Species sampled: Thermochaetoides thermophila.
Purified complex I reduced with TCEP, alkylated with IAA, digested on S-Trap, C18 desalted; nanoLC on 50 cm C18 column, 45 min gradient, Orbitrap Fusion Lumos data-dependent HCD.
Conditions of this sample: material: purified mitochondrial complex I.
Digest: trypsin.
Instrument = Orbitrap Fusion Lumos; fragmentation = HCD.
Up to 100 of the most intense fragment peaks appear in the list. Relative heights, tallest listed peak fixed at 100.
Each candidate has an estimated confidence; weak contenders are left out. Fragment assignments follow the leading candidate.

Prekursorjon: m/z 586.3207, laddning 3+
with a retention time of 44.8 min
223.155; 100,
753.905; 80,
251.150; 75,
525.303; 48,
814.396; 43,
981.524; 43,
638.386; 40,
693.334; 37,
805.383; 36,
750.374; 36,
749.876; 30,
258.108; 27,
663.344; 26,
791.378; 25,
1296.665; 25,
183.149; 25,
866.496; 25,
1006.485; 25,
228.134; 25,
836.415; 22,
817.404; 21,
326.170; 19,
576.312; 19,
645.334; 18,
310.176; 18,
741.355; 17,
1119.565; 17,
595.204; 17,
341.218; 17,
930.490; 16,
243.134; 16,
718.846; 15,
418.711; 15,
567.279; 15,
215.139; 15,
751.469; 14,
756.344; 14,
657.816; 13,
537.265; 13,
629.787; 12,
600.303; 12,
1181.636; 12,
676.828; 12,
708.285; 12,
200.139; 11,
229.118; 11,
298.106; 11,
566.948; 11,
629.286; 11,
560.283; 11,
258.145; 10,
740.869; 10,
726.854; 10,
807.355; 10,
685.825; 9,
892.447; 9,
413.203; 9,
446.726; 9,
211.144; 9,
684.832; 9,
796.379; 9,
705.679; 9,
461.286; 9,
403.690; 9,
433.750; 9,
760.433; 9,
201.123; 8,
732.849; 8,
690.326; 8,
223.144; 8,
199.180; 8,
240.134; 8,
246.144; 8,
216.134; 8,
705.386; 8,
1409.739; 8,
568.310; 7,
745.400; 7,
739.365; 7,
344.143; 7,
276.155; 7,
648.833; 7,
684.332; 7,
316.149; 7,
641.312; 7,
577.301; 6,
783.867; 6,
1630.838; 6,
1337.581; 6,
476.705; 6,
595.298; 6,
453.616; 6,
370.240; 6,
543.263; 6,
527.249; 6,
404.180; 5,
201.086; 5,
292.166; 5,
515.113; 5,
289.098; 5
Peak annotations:
310.176,y2 +YK
525.303,y4 +SK
638.386,y5 +I
751.469,y6 +L
866.496,y7 +D
433.750,y7++
981.524,y8 +D
1181.636,y10 +SL
1296.665,y11 +D
648.833,y11++
1409.739,y12 +L
753.905,y13++ +P
251.150,b2 +HI
461.286,b4 +PL
576.312,b5 +D
663.344,b6 +S
1006.485,b9 +LDD
1119.565,b10 +L
560.283,b10++
292.166,y2-H2O
645.334,b6-H2O
223.155,a2
183.149,internal IP-CO
201.123,internal SL
211.144,internal IP
216.134,internal SK
229.118,internal LD
316.149,internal LDS
326.170,internal PLD
344.143,internal LDD
413.203,internal PLDS
641.312,internal PLDSLD
Peptide: HIPLDSLDDLISKYK
Confidence: almost certain, 99%
Other candidates: nothing close
Mods: none; Molecular formula: C80H129N19O25; Theoretical neutral mass: 1755.9407 Da; Precursor error: -0.2 ppm; From protein: 1,3-beta-glucan synthase (CTHT_0017590, G0S2K9); Organism: Chaetomium thermophilum